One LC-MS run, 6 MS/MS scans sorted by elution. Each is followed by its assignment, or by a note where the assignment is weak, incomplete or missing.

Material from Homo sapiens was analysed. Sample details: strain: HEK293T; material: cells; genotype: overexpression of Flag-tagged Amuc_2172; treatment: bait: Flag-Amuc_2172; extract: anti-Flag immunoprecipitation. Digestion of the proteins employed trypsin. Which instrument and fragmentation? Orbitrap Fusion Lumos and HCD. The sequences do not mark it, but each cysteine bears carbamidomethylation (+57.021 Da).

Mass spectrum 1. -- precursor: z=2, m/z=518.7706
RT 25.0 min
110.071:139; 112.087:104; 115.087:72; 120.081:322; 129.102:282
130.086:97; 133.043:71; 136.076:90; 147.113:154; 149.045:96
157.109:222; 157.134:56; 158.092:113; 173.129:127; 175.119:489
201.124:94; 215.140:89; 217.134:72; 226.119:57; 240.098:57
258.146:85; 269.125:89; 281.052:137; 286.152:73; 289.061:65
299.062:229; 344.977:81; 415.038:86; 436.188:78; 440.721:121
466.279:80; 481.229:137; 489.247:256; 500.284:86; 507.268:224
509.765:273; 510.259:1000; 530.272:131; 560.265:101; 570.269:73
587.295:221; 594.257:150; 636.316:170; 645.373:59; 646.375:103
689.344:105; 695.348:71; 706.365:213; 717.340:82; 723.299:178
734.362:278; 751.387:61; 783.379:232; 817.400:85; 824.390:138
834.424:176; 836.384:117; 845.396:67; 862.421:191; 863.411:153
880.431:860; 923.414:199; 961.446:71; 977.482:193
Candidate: RPFEGFQR
Estimated probability: 99%
Other contenders: none close
Modified residues: none
Calculated mass: 1035.5250 Da
Intensity explained: 56%
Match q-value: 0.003
Peptide ends: one end was not made by the enzyme
Stretches of unproven order: none
Matched peaks:
112.087	Imm-R-NH3
120.081	Imm-F
157.109	y1-H2O
158.092	y1-NH3
175.119	y1
286.152	y2-NH3
440.721	y7^2
507.268	y4
509.765	parent-H2O^2
510.259	parent-NH3^2
530.272	b4
570.269	b5-NH3
587.295	b5
636.316	y5
706.365	a6
717.340	b6-NH3
734.362	b6
783.379	y6
834.424	a7
845.396	b7-NH3
862.421	b7
863.411	y7-NH3
880.431	y7

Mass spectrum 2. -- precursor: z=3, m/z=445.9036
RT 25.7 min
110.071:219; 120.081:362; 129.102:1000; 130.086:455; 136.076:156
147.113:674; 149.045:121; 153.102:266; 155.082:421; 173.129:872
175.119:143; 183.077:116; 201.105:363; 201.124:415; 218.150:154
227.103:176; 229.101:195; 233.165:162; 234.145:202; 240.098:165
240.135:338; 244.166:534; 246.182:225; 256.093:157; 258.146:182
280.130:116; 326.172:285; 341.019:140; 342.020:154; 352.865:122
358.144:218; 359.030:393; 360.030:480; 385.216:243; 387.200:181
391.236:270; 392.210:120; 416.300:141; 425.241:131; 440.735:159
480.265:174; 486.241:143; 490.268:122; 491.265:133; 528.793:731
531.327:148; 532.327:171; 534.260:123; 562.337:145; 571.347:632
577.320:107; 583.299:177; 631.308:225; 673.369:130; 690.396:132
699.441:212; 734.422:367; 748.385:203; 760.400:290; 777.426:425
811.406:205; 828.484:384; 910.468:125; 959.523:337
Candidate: (-18.01)-EAPPMEKPEVVK
Estimated probability: 70%
Other contenders: something else (30%)
Matched peaks:
129.102	y1-H2O
130.086	y1-NH3
147.113	y1
155.082	a2
173.129	y3^2
183.077	b2
246.182	y2
280.130	b3
326.172	int PEV
352.865	y9^3
358.144	int PME
385.216	y10^3
425.241	int PEVV
480.265	y8^2
486.241	int PMEK
528.793	y9^2
571.347	y5
577.320	y10^2
699.441	y6
828.484	y7
959.523	y8

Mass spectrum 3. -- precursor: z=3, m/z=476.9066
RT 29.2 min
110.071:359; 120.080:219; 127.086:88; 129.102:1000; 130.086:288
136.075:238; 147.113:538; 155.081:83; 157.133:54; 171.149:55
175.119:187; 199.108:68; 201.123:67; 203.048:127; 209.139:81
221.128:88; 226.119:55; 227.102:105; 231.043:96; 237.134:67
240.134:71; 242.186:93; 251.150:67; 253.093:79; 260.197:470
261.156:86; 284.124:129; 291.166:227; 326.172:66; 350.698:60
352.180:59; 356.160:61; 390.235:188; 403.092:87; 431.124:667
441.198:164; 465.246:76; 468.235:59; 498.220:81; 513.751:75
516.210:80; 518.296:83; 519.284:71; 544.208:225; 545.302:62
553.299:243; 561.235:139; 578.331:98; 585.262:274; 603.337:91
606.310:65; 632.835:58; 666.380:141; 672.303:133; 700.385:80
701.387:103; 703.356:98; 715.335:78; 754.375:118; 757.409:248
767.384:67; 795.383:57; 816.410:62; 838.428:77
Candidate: M(+15.99)EGD(-18.01)LKGPEVDIK
Estimated probability: 45%
Other contenders: M(+15.99)E(-18.01)GDLKGPEVDIK (40%)
These differ only in where the modification sits.
Matched peaks for the leading candidate:
129.102	y1-H2O
130.086	y1-NH3
147.113	y1
242.186	y2-H2O
260.197	y2
284.124	int GPE
326.172	int PEV
350.698	y6^2
356.160	b7-H2O^2
431.124	b4
441.198	int PEVD
516.210	a5
544.208	b5
585.262	b11^2
603.337	y5
672.303	b6
700.385	y6
757.409	y7

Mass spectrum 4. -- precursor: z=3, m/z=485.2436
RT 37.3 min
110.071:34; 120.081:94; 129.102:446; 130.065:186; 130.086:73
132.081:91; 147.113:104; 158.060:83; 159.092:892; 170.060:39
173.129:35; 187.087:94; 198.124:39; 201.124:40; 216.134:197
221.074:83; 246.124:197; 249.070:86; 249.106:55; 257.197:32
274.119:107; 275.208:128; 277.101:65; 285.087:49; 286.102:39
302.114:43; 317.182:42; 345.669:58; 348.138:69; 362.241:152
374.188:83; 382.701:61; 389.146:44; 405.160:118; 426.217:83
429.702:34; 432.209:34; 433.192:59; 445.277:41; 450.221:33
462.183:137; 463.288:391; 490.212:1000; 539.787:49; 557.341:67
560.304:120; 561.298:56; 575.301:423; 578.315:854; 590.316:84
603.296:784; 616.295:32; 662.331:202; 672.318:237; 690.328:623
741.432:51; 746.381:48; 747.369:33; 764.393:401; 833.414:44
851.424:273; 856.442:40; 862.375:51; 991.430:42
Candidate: unidentified

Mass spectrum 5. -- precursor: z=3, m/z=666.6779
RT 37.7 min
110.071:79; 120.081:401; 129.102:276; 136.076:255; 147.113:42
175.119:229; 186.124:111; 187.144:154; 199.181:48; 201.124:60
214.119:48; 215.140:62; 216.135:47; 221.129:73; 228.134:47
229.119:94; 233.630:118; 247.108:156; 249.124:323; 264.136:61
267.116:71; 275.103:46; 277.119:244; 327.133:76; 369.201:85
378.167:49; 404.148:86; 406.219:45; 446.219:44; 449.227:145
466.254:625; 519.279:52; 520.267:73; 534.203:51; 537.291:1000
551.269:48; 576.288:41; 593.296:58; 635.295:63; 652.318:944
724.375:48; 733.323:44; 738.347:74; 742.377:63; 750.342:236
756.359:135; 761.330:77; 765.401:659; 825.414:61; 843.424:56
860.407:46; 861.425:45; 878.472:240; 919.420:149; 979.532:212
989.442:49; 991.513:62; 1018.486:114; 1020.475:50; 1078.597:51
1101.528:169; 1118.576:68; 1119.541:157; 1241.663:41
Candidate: FETSKYYVTIIDAPGHR picked at isotope +1
Estimated probability: 99%
Other contenders: none close
Modified residues: none
Calculated mass: 1996.0054 Da
Intensity explained: 75%
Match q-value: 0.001
Stretches of unproven order: F1-E2, S4-K5
Matched peaks:
110.071	Imm-H
120.081	Imm-F
136.076	Imm-Y
175.119	y1
187.144	int TI-CO
201.124	int VT
215.140	int TI
216.135	int SK
229.119	int ID
233.630	y4^2
249.124	a2
277.119	b2
327.133	int YY
369.201	y3
378.167	b3
449.227	y4-NH3
466.254	y4
520.267	y5-NH3
537.291	y5
551.269	b9-H2O^2
593.296	b5
635.295	y6-NH3
652.318	y6
738.347	b6-H2O
756.359	b6
765.401	y7
843.424	b15^2
919.420	b7
979.532	y9
1018.486	b8
1078.597	y10
1101.528	b9-H2O
1119.541	b9
1241.663	y11

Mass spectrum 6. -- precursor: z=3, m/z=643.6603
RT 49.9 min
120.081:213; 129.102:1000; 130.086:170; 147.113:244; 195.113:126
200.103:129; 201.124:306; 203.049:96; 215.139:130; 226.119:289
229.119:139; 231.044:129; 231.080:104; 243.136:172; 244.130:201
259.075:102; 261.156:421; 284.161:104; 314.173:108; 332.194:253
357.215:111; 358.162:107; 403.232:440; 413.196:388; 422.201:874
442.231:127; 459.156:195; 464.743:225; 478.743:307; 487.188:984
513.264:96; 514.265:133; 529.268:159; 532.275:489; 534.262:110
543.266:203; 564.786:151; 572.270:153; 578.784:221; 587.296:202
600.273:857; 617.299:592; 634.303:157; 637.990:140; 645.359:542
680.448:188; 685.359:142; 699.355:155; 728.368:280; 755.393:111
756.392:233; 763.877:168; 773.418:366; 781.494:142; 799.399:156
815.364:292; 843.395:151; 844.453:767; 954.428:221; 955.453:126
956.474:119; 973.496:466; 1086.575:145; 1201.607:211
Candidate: M(+15.99)E(-18.01)IDLKDLEAQIEAANK
Estimated probability: 75%
Other contenders: M(+15.99)EID(-18.01)LKDLEAQIEAANK (15%)
These differ only in where the modification sits.
Matched peaks for the leading candidate:
129.102	y1-H2O
130.086	y1-NH3
147.113	y1
200.103	int AQ
201.124	int ID-CO
215.139	int LE-CO
229.119	int ID
231.080	a2
243.136	int LE
244.130	y2-NH3
259.075	b2
261.156	y2
314.173	int LEA
332.194	y3
357.215	int DLK
358.162	int DLE
403.232	y4
413.196	b7-H2O^2
422.201	b7^2
442.231	int LEAQ
478.743	b8^2
487.188	b4
514.265	y5-H2O
532.275	y5
534.262	b9-H2O^2
543.266	b9^2
578.784	b10^2
600.273	b5
634.303	b11-NH3^2
637.990	parent-NH3^3
645.359	y6
699.355	b12^2
728.368	b6
756.392	y7-NH3
763.877	b13^2
773.418	y7
799.399	b14^2
843.395	b7
844.453	y8
956.474	b8
973.496	y9
1086.575	y10
1201.607	y11